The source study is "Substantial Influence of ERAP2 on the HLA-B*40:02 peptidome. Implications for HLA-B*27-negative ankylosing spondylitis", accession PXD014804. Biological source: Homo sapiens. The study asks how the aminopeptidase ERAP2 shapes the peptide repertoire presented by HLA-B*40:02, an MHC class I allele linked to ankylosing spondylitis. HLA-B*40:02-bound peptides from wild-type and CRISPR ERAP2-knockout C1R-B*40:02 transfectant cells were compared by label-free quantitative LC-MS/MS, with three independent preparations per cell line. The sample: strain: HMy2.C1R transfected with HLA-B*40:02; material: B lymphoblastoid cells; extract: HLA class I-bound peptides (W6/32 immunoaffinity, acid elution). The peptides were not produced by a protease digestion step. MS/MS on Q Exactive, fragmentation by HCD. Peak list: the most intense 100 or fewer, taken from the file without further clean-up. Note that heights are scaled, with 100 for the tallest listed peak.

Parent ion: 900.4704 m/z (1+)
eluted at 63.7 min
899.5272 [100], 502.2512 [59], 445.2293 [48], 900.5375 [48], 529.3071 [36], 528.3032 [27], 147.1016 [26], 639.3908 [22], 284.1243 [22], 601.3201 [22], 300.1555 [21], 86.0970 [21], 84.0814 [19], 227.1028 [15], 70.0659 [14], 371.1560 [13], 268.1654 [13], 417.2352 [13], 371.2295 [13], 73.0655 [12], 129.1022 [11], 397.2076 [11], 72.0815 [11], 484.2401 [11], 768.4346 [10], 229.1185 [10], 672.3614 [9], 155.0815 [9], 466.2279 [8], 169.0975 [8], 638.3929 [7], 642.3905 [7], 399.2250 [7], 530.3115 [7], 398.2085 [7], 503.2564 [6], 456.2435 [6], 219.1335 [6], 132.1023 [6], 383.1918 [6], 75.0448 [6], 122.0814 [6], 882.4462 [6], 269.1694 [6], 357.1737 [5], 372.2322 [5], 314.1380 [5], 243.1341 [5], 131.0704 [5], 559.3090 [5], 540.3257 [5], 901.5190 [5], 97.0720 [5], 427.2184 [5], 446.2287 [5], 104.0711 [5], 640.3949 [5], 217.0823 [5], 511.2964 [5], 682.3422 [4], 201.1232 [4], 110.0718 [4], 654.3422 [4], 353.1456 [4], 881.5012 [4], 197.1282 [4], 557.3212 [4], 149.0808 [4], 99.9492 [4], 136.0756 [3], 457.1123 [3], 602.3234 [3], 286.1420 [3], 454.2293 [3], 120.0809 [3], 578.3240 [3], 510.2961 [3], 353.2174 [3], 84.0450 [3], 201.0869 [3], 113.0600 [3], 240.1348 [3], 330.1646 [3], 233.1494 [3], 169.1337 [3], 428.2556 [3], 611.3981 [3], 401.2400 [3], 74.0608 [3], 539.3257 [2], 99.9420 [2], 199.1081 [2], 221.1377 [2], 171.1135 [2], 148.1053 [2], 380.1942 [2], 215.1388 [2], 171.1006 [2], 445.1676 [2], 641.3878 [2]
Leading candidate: VEAVGPESL
Chance of being right: 99%
Modifications: none
Calculated monoisotopic mass: 899.4600 Da
Precursor mass error: +3.5 ppm
Cleavages seen: 6 of 8
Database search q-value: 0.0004
Assignments:
imm(P) 70.0659
imm(V) 72.0815
imm(E-H2O) 84.0450
imm(L/I) 86.0970
y(1) 132.1023
a(2) 201.1232
y(2) 219.1335
b(2) 229.1185
internal GPE 284.1243
b(3) 300.1555
y(3)-H2O 330.1646
internal GPES 371.1560
a(4) 371.2295
a(4) isotope 372.2322
internal VGPE 383.1918
b(4) 399.2250
y(4)-H2O 427.2184
y(4) 445.2293
y(4) isotope 446.2287
b(5) 456.2435
y(5)-H2O 484.2401
y(5) 502.2512
y(5) isotope 503.2564
y(6) 601.3201
y(6) isotope 602.3234
y(7)-H2O 654.3422
y(7) 672.3614
b(7) 682.3422